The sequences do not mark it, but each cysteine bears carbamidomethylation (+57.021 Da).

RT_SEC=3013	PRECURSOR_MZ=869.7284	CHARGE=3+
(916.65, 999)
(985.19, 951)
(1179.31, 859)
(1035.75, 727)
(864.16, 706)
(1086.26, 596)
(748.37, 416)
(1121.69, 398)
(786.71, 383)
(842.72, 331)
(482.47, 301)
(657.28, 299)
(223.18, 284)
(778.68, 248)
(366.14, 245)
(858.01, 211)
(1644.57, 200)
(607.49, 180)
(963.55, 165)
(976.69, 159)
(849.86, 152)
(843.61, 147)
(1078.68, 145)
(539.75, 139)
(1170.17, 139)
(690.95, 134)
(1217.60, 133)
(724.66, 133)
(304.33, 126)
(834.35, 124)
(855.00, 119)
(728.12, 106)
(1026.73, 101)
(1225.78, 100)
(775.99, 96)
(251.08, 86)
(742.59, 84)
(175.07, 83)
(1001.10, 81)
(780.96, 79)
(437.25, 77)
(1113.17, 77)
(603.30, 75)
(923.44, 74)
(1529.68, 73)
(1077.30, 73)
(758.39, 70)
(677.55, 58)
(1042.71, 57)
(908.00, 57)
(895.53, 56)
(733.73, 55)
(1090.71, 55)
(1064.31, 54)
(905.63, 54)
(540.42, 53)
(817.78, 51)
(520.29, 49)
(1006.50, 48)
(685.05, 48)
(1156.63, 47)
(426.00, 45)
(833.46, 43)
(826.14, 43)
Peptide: SYDATTHFETTCDDIKDIYRR (prob. 0.99)
Modified residues: only the fixed ones
Mass error: -2.8 ppm
Matched intensity: 76%
Bonds covered: 15 of 20
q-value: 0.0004
Source protein: Rab GDP dissociation inhibitor (GDI1, A0A6J0TM46)
Residues the ladder does not order: S1-Y2, C12-D13, K16-D17, I18-R20
Identified fragments: [(175.07, "y1"), (607.49, "y4"), (304.33, "y4 2+"), (426.00, "y6 2+"), (963.55, "y7"), (482.47, "y7 2+"), (1078.68, "y8"), (539.75, "y8 2+"), (677.55, "y10 2+"), (728.12, "y11 2+"), (778.68, "y12 2+"), (842.72, "y13 2+"), (916.65, "y14 2+"), (985.19, "y15 2+"), (657.28, "y15 3+"), (1035.75, "y16 2+"), (690.95, "y16 3+"), (1086.26, "y17 2+"), (724.66, "y17 3+"), (1121.69, "y18 2+"), (1179.31, "y19 2+"), (786.71, "y19 3+"), (251.08, "b2"), (366.14, "b3"), (437.25, "b4"), (923.44, "b8"), (1529.68, "b13"), (1644.57, "b14"), (1001.10, "b17 2+"), (833.46, "y6-NH3"), (1026.73, "y16-H2O 2+"), (1170.17, "y19-H2O 2+"), (520.29, "b5-H2O"), (758.39, "b7-H2O"), (223.18, "a2"), (748.37, "y18 3+ or a7")]

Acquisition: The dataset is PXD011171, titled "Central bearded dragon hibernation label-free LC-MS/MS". The sample under study is from Pogona vitticeps. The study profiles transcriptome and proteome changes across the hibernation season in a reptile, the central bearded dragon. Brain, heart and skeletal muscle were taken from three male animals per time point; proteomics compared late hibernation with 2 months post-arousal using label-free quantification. Proteins were digested with trypsin. Instrument: Orbitrap Fusion Lumos. Low-resolution MS/MS; allow 0.5 m/z on fragment masses.